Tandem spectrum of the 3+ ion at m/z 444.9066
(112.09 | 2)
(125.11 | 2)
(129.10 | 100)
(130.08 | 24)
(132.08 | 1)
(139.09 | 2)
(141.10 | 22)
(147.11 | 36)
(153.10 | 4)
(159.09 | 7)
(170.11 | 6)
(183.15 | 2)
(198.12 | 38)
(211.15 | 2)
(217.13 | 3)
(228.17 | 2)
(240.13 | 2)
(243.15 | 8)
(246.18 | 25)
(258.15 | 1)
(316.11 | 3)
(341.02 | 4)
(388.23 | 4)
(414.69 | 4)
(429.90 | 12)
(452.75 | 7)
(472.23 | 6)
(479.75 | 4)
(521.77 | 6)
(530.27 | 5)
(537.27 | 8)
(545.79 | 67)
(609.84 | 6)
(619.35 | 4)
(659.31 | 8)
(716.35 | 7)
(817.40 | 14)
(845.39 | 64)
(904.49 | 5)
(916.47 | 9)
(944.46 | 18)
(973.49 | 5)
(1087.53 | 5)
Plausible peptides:
* (cam)-GKWERPFEVK | weak
* GK(cam)WERPFEVK | very weak
Too few site-determining ions to place the modification firmly.
Source protein: Alpha-1-antitrypsin (SERPINA1, P01009)
Location: 216-225
Measured neutral mass: 1331.698 Da
Fragment matches (best match): 112.09 [imm. R-17], 129.10 [y1-18], 147.11 [y1], 159.09 [imm. W], 228.17 [y2-18], 243.15 [b2], 246.18 [y2], 388.23 [y6(2+)], 452.75 [y7(2+)], 472.23 [WER internal], 479.75 [b7(2+)], 530.27 [ERPF internal], 545.79 [y8(2+)], 609.84 [y9(2+)], 619.35 [y5], 904.49 [y7], 1087.53 [b8]

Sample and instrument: This sample is of Homo sapiens origin. Experimental condition: material: amniotic fluid. Enzymatic digestion was performed using trypsin. Instrument of acquisition: Orbitrap Exploris 480.